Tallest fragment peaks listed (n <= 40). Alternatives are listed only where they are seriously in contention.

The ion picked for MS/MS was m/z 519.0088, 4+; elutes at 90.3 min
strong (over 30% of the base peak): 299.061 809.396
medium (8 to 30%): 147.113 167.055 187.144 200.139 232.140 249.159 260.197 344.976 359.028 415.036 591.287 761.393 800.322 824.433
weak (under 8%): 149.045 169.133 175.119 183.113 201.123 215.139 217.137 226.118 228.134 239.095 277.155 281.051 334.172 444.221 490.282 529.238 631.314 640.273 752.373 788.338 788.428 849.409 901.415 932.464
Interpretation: M[+15.9949]LHASEDLLMQHYIDLK
Certainty: 80%
Other contenders: MLHASEDLLM[+15.9949]QHYIDLK [10%]
These differ only in where the modification sits.
Observed mass: 2072.006 Da
Peak assignments (top candidate): 147.11 -> y1+, 260.20 -> y2+, 529.24 -> b13+++, 788.43 -> y6+, 800.32 -> b7+, 849.41 -> b8-CH4SO+

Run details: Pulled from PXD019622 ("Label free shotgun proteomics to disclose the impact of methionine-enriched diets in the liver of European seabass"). The sample is from Dicentrarchus labrax. Sample details: material: liver; time: 85 days of feeding. Proteolytic enzyme: trypsin. Acquired on Q Exactive.